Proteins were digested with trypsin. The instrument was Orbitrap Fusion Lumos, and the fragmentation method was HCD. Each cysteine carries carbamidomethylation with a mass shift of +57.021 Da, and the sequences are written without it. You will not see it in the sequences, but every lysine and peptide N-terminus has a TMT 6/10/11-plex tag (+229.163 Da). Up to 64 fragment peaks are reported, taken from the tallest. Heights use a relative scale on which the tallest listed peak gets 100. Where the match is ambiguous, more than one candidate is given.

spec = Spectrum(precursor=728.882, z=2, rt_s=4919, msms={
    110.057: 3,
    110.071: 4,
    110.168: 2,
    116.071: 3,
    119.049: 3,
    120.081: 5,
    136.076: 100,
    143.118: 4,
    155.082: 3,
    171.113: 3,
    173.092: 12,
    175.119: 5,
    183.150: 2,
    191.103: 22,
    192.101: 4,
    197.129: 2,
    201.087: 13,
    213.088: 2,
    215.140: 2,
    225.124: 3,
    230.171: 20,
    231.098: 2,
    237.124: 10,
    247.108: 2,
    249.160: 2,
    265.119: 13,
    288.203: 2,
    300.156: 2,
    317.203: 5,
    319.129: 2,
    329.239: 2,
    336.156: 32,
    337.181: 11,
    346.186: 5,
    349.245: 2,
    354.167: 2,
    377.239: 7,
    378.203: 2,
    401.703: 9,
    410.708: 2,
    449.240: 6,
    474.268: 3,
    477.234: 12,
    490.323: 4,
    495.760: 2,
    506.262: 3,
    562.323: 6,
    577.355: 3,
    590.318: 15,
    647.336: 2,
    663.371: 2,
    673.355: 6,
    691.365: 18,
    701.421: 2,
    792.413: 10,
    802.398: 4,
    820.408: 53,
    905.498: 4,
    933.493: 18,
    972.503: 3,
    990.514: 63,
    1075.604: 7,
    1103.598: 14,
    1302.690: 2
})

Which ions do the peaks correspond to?
imm. Y (136.076); internal LG-CO (143.118); internal LG (171.113); y_2-H2O (173.092); y_2 (191.103); internal LT-H2O (197.129); internal TE-H2O (213.088); internal LT (215.140); cleaved tag (230.171); internal TE (231.098); internal YT-CO (237.124); internal YT-H2O (247.108); internal YT (265.119); internal ELG (300.156); b_1 (317.203); y_3-H2O (336.156); y_3 (354.167); internal LYT (378.203); a_2 (449.240); b_2 (477.234); y_5-H2O (506.262); a_3 (562.323); b_3 (590.318); a_4 (663.371); b_4-H2O (673.355); b_4 (691.365); a_5 (792.413); b_5-H2O (802.398); b_5 (820.408); a_6 (905.498); b_6 (933.493); b_7-H2O (972.503); b_7 (990.514); a_8 (1075.604); b_8 (1103.598)

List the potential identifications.
SCLTELGLYTA
Match probability: 0.99
Alternative assignments: none in contention